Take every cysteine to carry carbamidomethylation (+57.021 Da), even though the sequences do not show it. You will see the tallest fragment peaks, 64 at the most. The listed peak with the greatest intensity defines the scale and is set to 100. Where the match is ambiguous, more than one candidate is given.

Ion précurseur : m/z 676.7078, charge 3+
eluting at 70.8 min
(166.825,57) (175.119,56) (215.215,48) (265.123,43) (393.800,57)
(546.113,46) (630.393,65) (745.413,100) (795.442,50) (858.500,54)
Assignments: 175.119 (y1 +R) | 630.393 (y5) | 745.413 (y6 +D) | 858.500 (y7 +L)
Best match: GSEIRKELEQLDQLITR
Confidence: very likely
Modified residues: none
Error: +0.2 ppm
Explained intensity: 48%
Bonds covered: 4 of 16
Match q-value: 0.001
From protein: Structural maintenance of chromosomes protein (ASPBRDRAFT_51932, A0A1L9UXG0)
Organism: Aspergillus brasiliensis
Observed mass: 2027.102 Da

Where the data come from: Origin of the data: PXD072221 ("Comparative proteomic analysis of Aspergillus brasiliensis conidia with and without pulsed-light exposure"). Sample organism: Aspergillus brasiliensis CBS 101740. Sample conditions: strain: CBS 101740; material: conidia; treatment: untreated control; dose: 0 J/cm2. The digesting enzyme was trypsin. The mass spectrometer used for acquisition was Q Exactive HF.